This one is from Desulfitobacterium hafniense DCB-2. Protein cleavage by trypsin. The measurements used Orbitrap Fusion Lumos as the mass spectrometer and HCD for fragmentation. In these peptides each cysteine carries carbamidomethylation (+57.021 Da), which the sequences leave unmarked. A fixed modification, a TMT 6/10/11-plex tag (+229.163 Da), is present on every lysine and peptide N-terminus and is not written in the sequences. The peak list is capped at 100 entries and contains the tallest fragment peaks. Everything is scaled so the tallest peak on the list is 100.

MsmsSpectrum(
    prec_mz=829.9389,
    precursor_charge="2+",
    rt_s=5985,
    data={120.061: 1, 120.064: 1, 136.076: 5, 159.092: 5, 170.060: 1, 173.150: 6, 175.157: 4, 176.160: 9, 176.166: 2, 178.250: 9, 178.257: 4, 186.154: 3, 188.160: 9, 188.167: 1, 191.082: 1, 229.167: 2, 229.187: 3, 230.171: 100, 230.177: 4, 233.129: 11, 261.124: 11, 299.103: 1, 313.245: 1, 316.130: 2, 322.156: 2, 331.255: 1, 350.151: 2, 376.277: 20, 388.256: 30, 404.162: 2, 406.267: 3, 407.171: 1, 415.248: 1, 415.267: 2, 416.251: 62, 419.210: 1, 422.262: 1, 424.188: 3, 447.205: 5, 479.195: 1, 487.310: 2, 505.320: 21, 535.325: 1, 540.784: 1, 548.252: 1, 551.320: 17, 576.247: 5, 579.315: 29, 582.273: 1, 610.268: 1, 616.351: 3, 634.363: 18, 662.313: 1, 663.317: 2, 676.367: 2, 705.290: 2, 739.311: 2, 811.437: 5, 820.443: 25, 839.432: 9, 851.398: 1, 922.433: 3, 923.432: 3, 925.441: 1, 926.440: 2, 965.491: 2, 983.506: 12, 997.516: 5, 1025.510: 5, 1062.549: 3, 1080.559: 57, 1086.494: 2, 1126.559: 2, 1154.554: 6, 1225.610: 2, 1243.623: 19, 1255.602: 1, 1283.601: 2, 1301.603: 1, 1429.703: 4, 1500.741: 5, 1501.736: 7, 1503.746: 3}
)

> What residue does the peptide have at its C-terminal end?
That is lysine (K).

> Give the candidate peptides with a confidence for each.
WYPYWEEK
Assignment confidence: 99%

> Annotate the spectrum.
136.076 → imm. Y
159.092 → imm. W
230.171 → intact tag
233.129 → internal-YP-CO
261.124 → internal-YP
316.130 → internal-WE
322.156 → internal-YW-CO
350.151 → internal-YW
376.277 → y1
388.256 → a1
416.251 → b1
424.188 → internal-YPY
447.205 → internal-PYW
479.195 → internal-YWE
487.310 → y2-H2O
505.320 → y2
540.784 → y6(2+)
551.320 → a2
576.247 → internal-PYWE
579.315 → b2
610.268 → internal-YPYW
616.351 → y3-H2O
634.363 → y3
676.367 → b3
705.290 → internal-PYWEE
811.437 → a4
820.443 → y4
839.432 → b4
965.491 → y5-H2O
983.506 → y5
997.516 → a5
1025.510 → b5
1062.549 → y6-H2O
1080.559 → y6
1126.559 → a6
1154.554 → b6
1225.610 → y7-H2O
1243.623 → y7
1255.602 → a7
1283.601 → b7

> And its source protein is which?
Valine--tRNA ligase (valS, B8FVG4), residues 20 to 27.

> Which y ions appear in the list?
y1, y2, y3, y4, y5, y6 and y7.

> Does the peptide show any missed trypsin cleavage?
It has none.

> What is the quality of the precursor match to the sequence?
The calculated m/z is 829.9346, so the error is +5.2 ppm.